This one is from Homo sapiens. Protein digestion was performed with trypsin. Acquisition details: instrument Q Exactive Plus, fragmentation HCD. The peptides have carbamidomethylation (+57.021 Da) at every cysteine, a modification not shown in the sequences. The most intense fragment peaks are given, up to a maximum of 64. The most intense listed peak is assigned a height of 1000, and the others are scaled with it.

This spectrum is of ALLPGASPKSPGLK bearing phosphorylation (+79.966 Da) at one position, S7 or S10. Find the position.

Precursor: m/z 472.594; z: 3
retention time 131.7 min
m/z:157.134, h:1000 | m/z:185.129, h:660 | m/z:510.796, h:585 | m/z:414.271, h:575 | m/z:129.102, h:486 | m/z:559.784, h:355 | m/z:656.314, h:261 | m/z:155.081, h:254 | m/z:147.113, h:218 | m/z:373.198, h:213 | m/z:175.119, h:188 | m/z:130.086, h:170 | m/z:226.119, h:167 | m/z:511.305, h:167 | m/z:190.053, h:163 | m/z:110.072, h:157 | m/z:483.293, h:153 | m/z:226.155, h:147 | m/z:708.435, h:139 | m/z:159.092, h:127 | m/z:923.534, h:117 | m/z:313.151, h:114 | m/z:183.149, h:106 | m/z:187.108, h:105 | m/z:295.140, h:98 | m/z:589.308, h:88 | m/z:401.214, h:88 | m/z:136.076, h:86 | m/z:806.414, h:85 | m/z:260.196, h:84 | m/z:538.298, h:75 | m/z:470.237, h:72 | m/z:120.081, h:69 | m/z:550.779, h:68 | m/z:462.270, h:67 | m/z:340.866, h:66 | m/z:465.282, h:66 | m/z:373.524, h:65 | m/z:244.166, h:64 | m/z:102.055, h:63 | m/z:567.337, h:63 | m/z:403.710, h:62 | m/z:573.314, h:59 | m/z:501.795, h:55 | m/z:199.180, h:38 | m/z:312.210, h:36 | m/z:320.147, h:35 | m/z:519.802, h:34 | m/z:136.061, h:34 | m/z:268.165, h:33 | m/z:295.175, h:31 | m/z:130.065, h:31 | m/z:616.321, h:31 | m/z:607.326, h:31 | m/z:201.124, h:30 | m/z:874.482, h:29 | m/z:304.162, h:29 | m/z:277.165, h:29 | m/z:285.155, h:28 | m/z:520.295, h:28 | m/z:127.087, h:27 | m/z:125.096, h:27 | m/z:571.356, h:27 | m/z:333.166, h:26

The modified site is S10, giving ALLPGASPKS(ph)PGLK. Modification at S10 explains y7++ at 403.710 and y7+ at 806.414; modification at S7 does not.

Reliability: almost certain, 99%
Identified fragments: int PG-CO (127.087), y1-H2O+ (129.102), y1-NH3+ (130.086), y1+ (147.113), int PG (155.081), a2+ (157.134), b2+ (185.129), int PGA (226.119), int PK (226.155), y2+ (260.196), int LPG (268.165), int PGAS (313.151), y11+++ (373.524), y7++ (403.710), y4+ (414.271), y10-H3PO4++ (462.270), y5-H3PO4+ (483.293), y11-H3PO4++ (510.796), int PGASPK (538.298), y11-H2O++ (550.779), y11++ (559.784), y12-H3PO4++ (567.337), y12-H2O++ (607.326), y12++ (616.321), y7-H3PO4+ (708.435), y7+ (806.414), y10-H3PO4+ (923.534)